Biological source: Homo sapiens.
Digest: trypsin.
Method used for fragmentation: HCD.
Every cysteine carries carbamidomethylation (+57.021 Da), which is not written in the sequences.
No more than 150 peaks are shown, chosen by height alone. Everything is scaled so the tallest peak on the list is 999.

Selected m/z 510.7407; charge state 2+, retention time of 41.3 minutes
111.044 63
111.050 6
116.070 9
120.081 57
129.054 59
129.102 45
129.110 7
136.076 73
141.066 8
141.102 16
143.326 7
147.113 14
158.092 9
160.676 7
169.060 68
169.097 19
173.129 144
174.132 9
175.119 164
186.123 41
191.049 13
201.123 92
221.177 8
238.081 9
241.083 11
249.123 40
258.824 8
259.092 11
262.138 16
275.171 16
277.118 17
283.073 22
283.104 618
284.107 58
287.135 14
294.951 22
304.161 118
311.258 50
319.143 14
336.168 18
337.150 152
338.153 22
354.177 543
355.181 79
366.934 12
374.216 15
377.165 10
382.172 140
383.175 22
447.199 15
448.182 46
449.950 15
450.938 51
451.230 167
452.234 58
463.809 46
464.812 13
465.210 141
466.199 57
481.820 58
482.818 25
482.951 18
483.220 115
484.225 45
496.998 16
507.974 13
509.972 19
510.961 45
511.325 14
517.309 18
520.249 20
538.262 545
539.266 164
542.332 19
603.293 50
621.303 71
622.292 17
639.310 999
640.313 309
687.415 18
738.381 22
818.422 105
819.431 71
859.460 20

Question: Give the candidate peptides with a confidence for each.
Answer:
1. (pyro)-QGNVTSFER, high

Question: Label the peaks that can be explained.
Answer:
y(1): 175.119
y(2): 304.161
y(3): 451.230
y(4): 538.262
y(5): 639.310
y(6): 738.381
b(2): 169.060
b(3): 283.104
b(4): 382.172
b(5): 483.220
y(1)-NH3: 158.092
y(2)-NH3: 287.135
y(4)-H2O: 520.249
y(5)-H2O: 621.303
b(5)-H2O: 465.210
a(2): 141.066
a(4): 354.177
int VT-CO: 173.129
int VT: 201.123
int FE-CO: 249.123
int FE: 277.118
imm F: 120.081
int VT-CO M+1: 174.132
b(3) M+1: 284.107
a(4) M+1: 355.181
b(4) M+1: 383.175
y(3) M+1: 452.234
b(5) M+1: 484.225
y(4) M+1: 539.266
y(5) M+1: 640.313

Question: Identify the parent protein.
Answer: Magnesium transporter MRS2 homolog, mitochondrial (MRS2, Q9HD23), residues 94 to 102.

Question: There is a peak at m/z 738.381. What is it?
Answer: Assignment for m/z 738.381: y(6), i.e. the last 6 residues (VTSFER), charge 1+.

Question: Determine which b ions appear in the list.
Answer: b2, b3, b4 and b5.